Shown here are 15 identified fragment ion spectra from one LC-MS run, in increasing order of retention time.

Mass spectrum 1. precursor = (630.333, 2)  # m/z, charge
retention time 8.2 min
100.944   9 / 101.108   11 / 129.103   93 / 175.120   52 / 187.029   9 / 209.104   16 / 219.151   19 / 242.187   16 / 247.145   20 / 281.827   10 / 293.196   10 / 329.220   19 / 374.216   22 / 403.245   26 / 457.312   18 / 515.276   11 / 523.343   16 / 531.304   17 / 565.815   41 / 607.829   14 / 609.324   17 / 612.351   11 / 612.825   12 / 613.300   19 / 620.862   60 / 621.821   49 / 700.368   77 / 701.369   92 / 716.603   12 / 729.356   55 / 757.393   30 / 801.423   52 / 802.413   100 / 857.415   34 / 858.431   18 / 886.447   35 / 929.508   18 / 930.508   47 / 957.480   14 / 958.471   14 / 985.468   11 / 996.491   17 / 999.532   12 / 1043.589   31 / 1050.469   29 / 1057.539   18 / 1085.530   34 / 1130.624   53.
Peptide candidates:
1. FVRQPEEAQR (prob. 0.99)
Modified residues: none
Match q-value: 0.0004
Specificity: one end was not made by the enzyme
Order not fixed by the main ion series: F1-V2, P5-E6
Peaks accounted for: [(175.120, "y1"), (219.151, "a2"), (247.145, "b2"), (374.216, "y3"), (403.245, "b3"), (531.304, "b4"), (621.821, "precursor-NH3++"), (729.356, "y6"), (757.393, "b6"), (857.415, "y7"), (886.447, "b7"), (957.480, "b8"), (996.491, "y8-NH3"), (1085.530, "b9")]

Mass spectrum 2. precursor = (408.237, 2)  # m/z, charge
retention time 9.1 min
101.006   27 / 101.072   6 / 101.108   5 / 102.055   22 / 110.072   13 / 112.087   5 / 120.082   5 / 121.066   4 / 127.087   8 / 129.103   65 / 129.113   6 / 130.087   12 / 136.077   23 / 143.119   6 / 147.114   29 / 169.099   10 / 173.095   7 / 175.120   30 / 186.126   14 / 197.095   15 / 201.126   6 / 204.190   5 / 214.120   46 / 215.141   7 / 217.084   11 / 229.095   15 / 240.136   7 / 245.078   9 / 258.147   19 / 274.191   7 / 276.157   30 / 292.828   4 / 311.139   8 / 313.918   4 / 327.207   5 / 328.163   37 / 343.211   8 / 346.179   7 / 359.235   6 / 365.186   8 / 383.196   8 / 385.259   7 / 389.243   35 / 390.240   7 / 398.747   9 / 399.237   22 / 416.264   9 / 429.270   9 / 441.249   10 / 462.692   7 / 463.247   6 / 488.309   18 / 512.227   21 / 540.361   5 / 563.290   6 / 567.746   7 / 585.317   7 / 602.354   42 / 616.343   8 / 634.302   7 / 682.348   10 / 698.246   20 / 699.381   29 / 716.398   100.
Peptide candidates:
1. VNNVIEK (prob. 0.99)
Modified residues: none
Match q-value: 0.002
Specificity: one end was not made by the enzyme
Order not fixed by the main ion series: none
Peaks accounted for: [(101.108, "imm(K)"), (102.055, "imm(E)"), (129.103, "y1-H2O"), (130.087, "y1-NH3"), (147.114, "y1"), (186.126, "a2"), (197.095, "b2-NH3"), (214.120, "b2"), (229.095, "internal NN"), (258.147, "y2-H2O"), (276.157, "y2"), (311.139, "b3-NH3"), (327.207, "internal NVI"), (328.163, "b3"), (389.243, "y3"), (441.249, "internal NNVI"), (488.309, "y4"), (602.354, "y5"), (716.398, "y6")]

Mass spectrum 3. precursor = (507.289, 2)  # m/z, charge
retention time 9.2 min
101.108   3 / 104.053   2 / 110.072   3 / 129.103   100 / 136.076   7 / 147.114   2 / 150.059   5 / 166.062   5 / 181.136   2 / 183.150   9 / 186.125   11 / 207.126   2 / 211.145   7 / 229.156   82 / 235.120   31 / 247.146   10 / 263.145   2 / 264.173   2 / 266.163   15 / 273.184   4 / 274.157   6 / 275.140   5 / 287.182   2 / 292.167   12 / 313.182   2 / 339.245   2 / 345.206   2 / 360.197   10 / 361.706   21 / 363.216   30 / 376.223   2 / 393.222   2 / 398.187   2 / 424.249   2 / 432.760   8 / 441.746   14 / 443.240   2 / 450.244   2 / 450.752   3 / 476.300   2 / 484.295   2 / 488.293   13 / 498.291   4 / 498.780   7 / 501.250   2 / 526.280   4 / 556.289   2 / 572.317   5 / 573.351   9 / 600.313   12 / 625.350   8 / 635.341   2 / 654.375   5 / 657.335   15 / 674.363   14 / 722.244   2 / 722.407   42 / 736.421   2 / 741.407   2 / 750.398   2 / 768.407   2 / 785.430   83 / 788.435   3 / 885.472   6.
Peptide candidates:
1. KYPHKPIM (prob. 0.99)
Modified residues: none
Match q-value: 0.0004
Specificity: one end was not made by the enzyme
Order not fixed by the main ion series: none
Peaks accounted for: [(101.108, "a1"), (104.053, "imm(M)"), (110.072, "imm(H)"), (136.076, "imm(Y)"), (150.059, "y1"), (263.145, "y2"), (264.173, "a2"), (274.157, "b2-H2O"), (275.140, "b2-NH3"), (292.167, "b2"), (313.182, "y5++"), (360.197, "y3"), (361.706, "y6++"), (363.216, "internal PHK"), (376.223, "b6++"), (398.187, "internal YPH"), (424.249, "b7-NH3++"), (432.760, "b7++"), (443.240, "y7++"), (476.300, "internal HKPI"), (488.293, "y4"), (498.780, "precursor-NH3++"), (526.280, "b4"), (573.351, "internal PHKPI"), (625.350, "y5"), (654.375, "b5"), (722.407, "y6"), (885.472, "y7")]

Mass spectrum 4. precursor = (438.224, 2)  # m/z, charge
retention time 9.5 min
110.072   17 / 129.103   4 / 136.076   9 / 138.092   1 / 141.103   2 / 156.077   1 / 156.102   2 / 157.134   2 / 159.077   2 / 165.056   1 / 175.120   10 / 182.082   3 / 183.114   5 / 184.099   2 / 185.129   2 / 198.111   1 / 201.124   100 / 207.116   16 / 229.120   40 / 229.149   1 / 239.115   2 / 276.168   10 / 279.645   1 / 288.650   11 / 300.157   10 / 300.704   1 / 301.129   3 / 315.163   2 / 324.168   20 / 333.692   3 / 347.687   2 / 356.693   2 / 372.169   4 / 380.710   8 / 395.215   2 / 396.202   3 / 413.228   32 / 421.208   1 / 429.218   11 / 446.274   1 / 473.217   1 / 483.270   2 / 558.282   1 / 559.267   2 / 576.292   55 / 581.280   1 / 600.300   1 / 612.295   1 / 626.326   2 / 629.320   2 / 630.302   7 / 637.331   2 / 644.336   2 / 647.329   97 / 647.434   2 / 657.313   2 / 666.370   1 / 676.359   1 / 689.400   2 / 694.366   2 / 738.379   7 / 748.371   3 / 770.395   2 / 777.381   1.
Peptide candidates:
1. DLAYHTR (prob. 0.99)
Modified residues: none
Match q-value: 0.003
Specificity: one end was not made by the enzyme
Order not fixed by the main ion series: none
Peaks accounted for: [(110.072, "imm(H)"), (136.076, "imm(Y)"), (157.134, "internal LA-CO"), (175.120, "y1"), (185.129, "internal LA"), (201.124, "a2"), (229.120, "b2"), (239.115, "internal HT"), (276.168, "y2"), (279.645, "y4-H2O++"), (288.650, "y4++"), (300.157, "b3"), (301.129, "internal YH"), (315.163, "y5-H2O++"), (324.168, "y5++"), (372.169, "internal AYH"), (380.710, "y6++"), (395.215, "y3-H2O"), (396.202, "y3-NH3"), (413.228, "y3"), (429.218, "precursor-H2O++"), (473.217, "internal AYHT"), (558.282, "y4-H2O"), (559.267, "y4-NH3"), (576.292, "y4"), (629.320, "y5-H2O"), (630.302, "y5-NH3"), (647.329, "y5")]

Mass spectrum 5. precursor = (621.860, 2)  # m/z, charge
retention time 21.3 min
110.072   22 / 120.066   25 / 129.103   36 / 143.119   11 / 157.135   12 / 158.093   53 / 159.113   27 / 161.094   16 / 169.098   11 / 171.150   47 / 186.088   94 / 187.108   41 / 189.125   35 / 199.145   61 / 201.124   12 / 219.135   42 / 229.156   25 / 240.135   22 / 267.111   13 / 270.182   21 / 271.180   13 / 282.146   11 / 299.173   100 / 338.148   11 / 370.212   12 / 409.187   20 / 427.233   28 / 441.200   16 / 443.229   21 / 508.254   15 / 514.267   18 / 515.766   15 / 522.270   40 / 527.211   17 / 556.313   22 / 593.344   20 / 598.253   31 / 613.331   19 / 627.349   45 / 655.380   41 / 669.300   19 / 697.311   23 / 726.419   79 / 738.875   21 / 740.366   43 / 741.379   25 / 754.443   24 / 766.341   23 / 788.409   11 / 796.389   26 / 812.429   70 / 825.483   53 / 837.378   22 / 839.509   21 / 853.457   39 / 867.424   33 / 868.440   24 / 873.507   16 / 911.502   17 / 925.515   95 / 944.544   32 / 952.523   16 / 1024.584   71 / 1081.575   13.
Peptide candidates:
1. NAIAGADKAIVVT (prob. 0.99)
Modified residues: none
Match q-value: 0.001
Specificity: one end was not made by the enzyme
Order not fixed by the main ion series: N1-A2, A6-A9
Peaks accounted for: [(120.066, "y1"), (158.093, "a2"), (186.088, "b2"), (201.124, "y2-H2O"), (219.135, "y2"), (271.180, "a3"), (282.146, "b3-NH3"), (299.173, "b3"), (370.212, "b4"), (427.233, "b5"), (812.429, "b9"), (873.507, "y9"), (925.515, "b10"), (944.544, "y10"), (1024.584, "b11")]

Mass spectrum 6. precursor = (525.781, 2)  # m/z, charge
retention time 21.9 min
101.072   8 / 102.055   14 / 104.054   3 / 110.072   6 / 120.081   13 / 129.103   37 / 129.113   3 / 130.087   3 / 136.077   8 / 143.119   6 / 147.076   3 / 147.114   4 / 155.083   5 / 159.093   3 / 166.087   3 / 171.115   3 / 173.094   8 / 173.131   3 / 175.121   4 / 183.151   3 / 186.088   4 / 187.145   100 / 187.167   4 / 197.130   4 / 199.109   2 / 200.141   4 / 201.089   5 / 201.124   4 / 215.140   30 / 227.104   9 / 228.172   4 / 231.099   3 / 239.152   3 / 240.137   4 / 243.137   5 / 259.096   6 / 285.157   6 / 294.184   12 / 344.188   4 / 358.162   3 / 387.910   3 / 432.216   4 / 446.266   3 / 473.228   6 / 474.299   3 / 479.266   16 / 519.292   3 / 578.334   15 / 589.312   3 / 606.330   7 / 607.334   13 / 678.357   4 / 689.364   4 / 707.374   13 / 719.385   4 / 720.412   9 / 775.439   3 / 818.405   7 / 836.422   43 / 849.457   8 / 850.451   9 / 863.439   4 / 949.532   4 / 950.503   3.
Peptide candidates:
1. TLEEVGQKF (prob. 0.99)
Modified residues: none
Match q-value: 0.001
Specificity: one end was not made by the enzyme
Order not fixed by the main ion series: T1-L2, G6-Q7
Peaks accounted for: [(101.072, "imm(Q)"), (102.055, "imm(E)"), (120.081, "imm(F)"), (166.087, "y1"), (186.088, "internal GQ"), (187.145, "a2"), (197.130, "b2-H2O"), (215.140, "b2"), (231.099, "internal EE-CO"), (240.137, "y4++"), (243.137, "internal LE"), (259.096, "internal EE"), (285.157, "internal VGQ"), (294.184, "y2"), (344.188, "b3"), (358.162, "internal EEV"), (473.228, "b4"), (479.266, "y4"), (578.334, "y5"), (689.364, "y6-H2O"), (707.374, "y6"), (818.405, "y7-H2O"), (836.422, "y7")]

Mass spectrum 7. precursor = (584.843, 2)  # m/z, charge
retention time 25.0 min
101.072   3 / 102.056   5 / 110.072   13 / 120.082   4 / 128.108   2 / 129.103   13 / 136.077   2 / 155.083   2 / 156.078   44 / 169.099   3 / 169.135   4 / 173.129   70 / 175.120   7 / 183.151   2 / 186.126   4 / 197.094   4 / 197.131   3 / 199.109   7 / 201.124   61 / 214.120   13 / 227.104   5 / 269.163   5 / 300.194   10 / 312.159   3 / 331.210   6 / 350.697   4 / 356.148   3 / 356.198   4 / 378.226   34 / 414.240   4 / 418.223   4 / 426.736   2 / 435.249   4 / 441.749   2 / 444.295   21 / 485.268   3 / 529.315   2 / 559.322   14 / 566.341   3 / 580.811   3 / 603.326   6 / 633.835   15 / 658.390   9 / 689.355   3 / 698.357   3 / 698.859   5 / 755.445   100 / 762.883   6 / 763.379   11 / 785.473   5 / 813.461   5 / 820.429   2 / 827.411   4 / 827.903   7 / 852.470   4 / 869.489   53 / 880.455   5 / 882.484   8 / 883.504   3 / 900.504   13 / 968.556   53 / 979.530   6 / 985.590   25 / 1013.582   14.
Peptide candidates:
1. TVVNPVDIGVR (prob. 0.99)
Modified residues: none
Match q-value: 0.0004
Specificity: one end was not made by the enzyme
Order not fixed by the main ion series: T1-V2, G9-V10
Peaks accounted for: [(169.135, "internal PV-CO"), (173.129, "a2"), (175.120, "y1"), (186.126, "internal VN-CO"), (197.131, "internal PV"), (201.124, "b2"), (214.120, "internal VN"), (300.194, "b3"), (312.159, "internal PVD"), (331.210, "y3"), (378.226, "y7++"), (414.240, "b4"), (426.736, "y8-NH3++"), (435.249, "y8++"), (444.295, "y4"), (559.322, "y5"), (658.390, "y6"), (755.445, "y7"), (852.470, "y8-NH3"), (869.489, "y8"), (968.556, "y9")]

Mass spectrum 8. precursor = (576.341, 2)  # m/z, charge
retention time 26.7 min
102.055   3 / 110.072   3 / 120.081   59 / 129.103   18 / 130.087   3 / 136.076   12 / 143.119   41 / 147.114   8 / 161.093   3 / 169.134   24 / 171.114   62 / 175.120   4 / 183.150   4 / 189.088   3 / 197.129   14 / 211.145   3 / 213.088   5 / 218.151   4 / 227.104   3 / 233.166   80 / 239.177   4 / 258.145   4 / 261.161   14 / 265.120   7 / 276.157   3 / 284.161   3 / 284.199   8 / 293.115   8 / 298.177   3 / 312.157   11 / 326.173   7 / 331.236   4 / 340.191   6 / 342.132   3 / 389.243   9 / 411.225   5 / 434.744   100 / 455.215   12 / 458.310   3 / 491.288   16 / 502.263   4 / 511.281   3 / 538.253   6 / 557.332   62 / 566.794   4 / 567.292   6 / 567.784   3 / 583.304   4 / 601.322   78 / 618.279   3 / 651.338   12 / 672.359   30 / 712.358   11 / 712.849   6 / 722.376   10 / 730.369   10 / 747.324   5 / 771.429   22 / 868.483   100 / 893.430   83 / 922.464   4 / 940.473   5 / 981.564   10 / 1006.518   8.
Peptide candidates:
1. AVLPVDPELAK (prob. 0.99)
Modified residues: none
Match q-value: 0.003
Specificity: one end was not made by the enzyme
Order not fixed by the main ion series: A1-V2, P7-E8
Peaks accounted for: [(102.055, "imm(E)"), (129.103, "y1-H2O"), (130.087, "y1-NH3"), (143.119, "a2"), (147.114, "y1"), (169.134, "internal PV-CO"), (171.114, "b2"), (183.150, "internal LP-CO"), (197.129, "internal PV"), (211.145, "internal LP"), (213.088, "internal DP"), (218.151, "y2"), (227.104, "internal PE"), (284.199, "b3"), (312.157, "internal PVD"), (331.236, "y3"), (340.191, "internal PEL"), (342.132, "internal DPE"), (411.225, "internal PELA"), (434.744, "y8++"), (455.215, "internal DPEL"), (491.288, "y9++"), (538.253, "internal PVDPE"), (557.332, "y5"), (651.338, "internal PVDPEL"), (672.359, "y6"), (771.429, "y7"), (868.483, "y8"), (981.564, "y9")]

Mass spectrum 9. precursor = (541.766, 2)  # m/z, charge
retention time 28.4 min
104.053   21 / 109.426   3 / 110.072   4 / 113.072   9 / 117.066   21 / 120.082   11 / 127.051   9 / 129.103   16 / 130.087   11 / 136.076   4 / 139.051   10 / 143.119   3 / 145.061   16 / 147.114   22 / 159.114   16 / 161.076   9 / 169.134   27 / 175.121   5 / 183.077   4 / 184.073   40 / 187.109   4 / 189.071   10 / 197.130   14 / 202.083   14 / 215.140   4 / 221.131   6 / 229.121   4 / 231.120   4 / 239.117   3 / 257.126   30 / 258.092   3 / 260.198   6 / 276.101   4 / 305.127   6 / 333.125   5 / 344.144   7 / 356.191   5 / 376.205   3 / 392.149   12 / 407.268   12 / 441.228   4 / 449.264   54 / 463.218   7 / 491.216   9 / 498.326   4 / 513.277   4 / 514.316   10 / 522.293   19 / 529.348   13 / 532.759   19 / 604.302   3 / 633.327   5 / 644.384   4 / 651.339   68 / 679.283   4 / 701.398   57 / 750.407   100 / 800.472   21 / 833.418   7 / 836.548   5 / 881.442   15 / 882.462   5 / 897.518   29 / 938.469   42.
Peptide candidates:
1. GSGMVEDFIK (prob. 0.99)
Modified residues: none
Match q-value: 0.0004
Specificity: one end was not made by the enzyme
Order not fixed by the main ion series: G1-S2
Peaks accounted for: [(104.053, "imm(M)"), (117.066, "a2"), (120.082, "imm(F)"), (127.051, "b2-H2O"), (129.103, "y1-H2O"), (130.087, "y1-NH3"), (145.061, "b2"), (147.114, "y1"), (161.076, "internal GM-CO"), (184.073, "b3-H2O"), (189.071, "internal GM"), (202.083, "b3"), (229.121, "internal VE"), (258.092, "internal SGM-H2O"), (260.198, "y2"), (276.101, "internal SGM"), (305.127, "a4"), (333.125, "b4"), (344.144, "internal VED"), (392.149, "internal EDF"), (407.268, "y3"), (441.228, "y7++"), (491.216, "internal VEDF"), (522.293, "y4"), (532.759, "precursor-H2O++"), (633.327, "y5-H2O"), (651.339, "y5"), (750.407, "y6"), (881.442, "y7"), (938.469, "y8")]

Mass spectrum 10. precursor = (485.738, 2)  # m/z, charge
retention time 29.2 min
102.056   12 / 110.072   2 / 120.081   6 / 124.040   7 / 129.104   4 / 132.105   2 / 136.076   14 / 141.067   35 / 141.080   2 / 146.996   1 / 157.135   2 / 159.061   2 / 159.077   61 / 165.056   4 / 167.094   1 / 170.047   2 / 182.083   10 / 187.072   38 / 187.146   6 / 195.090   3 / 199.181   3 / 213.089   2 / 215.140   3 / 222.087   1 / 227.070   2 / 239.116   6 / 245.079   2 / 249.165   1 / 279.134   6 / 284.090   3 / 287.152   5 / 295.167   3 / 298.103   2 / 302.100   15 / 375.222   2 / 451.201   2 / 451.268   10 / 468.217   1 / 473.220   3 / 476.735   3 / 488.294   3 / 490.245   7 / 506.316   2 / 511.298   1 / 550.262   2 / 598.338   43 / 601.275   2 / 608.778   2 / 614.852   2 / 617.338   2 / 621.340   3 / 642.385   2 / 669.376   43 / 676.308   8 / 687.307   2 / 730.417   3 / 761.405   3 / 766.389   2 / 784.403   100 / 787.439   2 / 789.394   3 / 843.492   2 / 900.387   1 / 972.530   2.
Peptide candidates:
1. GEDAFRLY (prob. 0.99)
Modified residues: none
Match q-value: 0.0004
Specificity: one end was not made by the enzyme
Order not fixed by the main ion series: G1-E2
Peaks accounted for: [(102.056, "imm(E)"), (120.081, "imm(F)"), (136.076, "imm(Y)"), (159.077, "a2"), (182.083, "y1"), (187.072, "b2"), (245.079, "internal ED"), (284.090, "b3-H2O"), (295.167, "y2"), (302.100, "b3"), (451.268, "y3"), (476.735, "precursor-H2O++"), (490.245, "internal DAFR"), (598.338, "y4"), (669.376, "y5"), (676.308, "b6"), (766.389, "y6-H2O"), (784.403, "y6"), (789.394, "b7")]

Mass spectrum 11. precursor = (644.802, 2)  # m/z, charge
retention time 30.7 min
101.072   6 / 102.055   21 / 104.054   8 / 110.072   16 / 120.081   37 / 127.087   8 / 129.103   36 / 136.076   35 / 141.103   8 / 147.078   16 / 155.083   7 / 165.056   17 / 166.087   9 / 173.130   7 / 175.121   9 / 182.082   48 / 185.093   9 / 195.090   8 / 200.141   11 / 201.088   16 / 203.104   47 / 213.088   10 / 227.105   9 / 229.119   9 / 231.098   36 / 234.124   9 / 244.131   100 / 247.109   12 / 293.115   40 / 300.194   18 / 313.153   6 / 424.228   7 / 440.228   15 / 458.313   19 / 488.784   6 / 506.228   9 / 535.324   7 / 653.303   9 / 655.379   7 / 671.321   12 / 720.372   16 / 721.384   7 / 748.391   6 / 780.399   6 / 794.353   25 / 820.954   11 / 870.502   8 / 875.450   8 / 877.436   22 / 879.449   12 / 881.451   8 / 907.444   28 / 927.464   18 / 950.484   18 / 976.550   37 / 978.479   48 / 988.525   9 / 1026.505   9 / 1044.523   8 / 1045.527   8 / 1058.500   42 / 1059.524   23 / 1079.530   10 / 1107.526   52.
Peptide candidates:
1. TEMFREIAEY (prob. 0.99)
Modified residues: none
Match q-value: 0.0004
Specificity: one end was not made by the enzyme
Order not fixed by the main ion series: T1-E2, R5-E6
Peaks accounted for: [(102.055, "imm(E)"), (104.054, "imm(M)"), (120.081, "imm(F)"), (136.076, "imm(Y)"), (182.082, "y1"), (201.088, "internal AE"), (203.104, "a2"), (213.088, "b2-H2O"), (231.098, "b2"), (293.115, "y2-H2O"), (780.399, "y6"), (794.353, "b6"), (879.449, "a7"), (907.444, "b7"), (927.464, "y7"), (950.484, "a8"), (978.479, "b8"), (1058.500, "y8"), (1079.530, "a9"), (1107.526, "b9")]

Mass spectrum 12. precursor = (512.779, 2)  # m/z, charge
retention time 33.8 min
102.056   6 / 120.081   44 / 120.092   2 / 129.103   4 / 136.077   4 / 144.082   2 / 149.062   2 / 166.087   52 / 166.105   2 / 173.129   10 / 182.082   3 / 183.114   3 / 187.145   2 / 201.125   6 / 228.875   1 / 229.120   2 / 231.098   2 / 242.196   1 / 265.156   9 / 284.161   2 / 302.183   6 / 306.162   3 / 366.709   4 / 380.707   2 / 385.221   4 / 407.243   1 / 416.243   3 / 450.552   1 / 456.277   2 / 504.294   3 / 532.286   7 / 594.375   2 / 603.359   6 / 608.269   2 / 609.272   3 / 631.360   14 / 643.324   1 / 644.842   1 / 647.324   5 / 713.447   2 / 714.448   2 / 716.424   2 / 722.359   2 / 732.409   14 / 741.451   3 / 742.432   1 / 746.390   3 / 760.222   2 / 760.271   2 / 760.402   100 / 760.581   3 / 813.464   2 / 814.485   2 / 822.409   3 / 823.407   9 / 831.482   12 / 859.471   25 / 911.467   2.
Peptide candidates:
1. LDRFVEVF (prob. 0.99)
Modified residues: none
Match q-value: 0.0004
Specificity: one end was not made by the enzyme
Order not fixed by the main ion series: none
Peaks accounted for: [(102.056, "imm(E)"), (120.081, "imm(F)"), (166.087, "y1"), (201.125, "a2"), (229.120, "b2"), (265.156, "y2"), (380.707, "b6++"), (385.221, "b3"), (504.294, "a4"), (532.286, "b4"), (631.360, "b5"), (732.409, "a6"), (760.402, "b6"), (831.482, "a7"), (859.471, "b7"), (911.467, "y7")]

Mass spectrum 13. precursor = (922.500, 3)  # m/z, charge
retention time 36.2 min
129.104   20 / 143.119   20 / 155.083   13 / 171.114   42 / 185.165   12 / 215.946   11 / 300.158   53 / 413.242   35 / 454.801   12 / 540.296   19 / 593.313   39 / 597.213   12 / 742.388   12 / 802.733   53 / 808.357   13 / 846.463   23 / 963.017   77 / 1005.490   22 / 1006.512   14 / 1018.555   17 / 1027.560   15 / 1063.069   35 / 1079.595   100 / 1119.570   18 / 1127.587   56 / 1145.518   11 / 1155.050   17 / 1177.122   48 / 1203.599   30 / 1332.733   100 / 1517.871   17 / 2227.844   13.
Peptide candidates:
1. GIELVEAEPYFGKPGVPGVDRPPTQL (prob. 0.90)
Modified residues: none
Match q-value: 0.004
Specificity: one end was not made by the enzyme
Order not fixed by the main ion series: G1-I2, P9-F11, G12-K13, P14-V16, P17-L26
Peaks accounted for: [(143.119, "a2"), (155.083, "internal PG"), (171.114, "b2"), (300.158, "b3"), (413.242, "b4"), (540.296, "y10++"), (593.313, "internal PYFGK"), (963.017, "y18++"), (1018.555, "y19-H2O++"), (1027.560, "y19++"), (1063.069, "y20++"), (1079.595, "y10"), (1127.587, "y21++"), (1177.122, "y22++"), (1332.733, "y13"), (1517.871, "y15")]

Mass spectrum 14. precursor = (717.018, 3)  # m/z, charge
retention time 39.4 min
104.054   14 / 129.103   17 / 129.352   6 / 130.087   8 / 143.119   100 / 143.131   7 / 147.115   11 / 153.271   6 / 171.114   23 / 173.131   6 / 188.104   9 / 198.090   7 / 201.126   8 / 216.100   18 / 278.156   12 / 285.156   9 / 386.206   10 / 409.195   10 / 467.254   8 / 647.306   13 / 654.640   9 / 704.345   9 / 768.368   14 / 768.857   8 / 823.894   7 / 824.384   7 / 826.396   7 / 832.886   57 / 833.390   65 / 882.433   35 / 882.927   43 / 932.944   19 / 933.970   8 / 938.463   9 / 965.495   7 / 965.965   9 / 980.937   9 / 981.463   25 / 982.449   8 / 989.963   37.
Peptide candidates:
1. GINTVEELIQRNEEDMMK (prob. 0.99)
Modified residues: none
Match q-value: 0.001
Specificity: one end was not made by the enzyme
Order not fixed by the main ion series: G1-I2, E7-L8, I9-D15
Peaks accounted for: [(104.054, "imm(M)"), (129.103, "y1-H2O"), (130.087, "y1-NH3"), (143.119, "a2"), (147.115, "y1"), (171.114, "b2"), (173.131, "internal TV-CO"), (188.104, "internal NT-CO"), (198.090, "internal NT-H2O"), (201.126, "internal TV"), (216.100, "internal NT"), (278.156, "y2"), (285.156, "b3"), (386.206, "b4"), (409.195, "y3"), (467.254, "b5-H2O"), (647.306, "y10++"), (768.368, "y12++"), (823.894, "y13-H2O++"), (824.384, "y13-NH3++"), (832.886, "y13++"), (833.390, "y13++ M+1"), (882.433, "y14++"), (882.927, "y14++ M+1"), (932.944, "y15++"), (981.463, "y16-NH3++"), (989.963, "y16++")]

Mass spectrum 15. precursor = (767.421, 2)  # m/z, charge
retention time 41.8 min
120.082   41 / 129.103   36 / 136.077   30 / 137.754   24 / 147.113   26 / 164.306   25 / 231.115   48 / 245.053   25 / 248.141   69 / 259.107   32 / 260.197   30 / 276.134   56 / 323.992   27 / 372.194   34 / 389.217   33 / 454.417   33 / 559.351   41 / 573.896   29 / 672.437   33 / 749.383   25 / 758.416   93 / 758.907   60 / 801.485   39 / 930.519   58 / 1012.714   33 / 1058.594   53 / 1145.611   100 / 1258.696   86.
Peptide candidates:
1. QFLSQEEIDALLK (prob. 0.90)
Modified residues: none
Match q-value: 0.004
Specificity: one end was not made by the enzyme
Order not fixed by the main ion series: Q1-F2, D9-L11
Peaks accounted for: [(120.082, "imm(F)"), (129.103, "y1-H2O"), (147.113, "y1"), (248.141, "a2"), (259.107, "b2-NH3"), (260.197, "y2"), (276.134, "b2"), (372.194, "b3-NH3"), (389.217, "b3"), (559.351, "y5"), (672.437, "y6"), (758.416, "precursor-H2O++"), (758.907, "precursor-NH3++"), (801.485, "y7"), (930.519, "y8"), (1058.594, "y9"), (1145.611, "y10"), (1258.696, "y11")]

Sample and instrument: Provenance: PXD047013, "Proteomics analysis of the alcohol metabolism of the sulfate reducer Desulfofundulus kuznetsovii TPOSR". The sample comes from Desulfofundulus sp. TPOSR. The sample: strain: TPOSR (DSM 110707); genome: GCF_011393055.1; material: cells; time: mid-exponential phase. Enzyme: trypsin. The peptide ions were fragmented by HCD; the mass spectrometer was Orbitrap Exploris 480.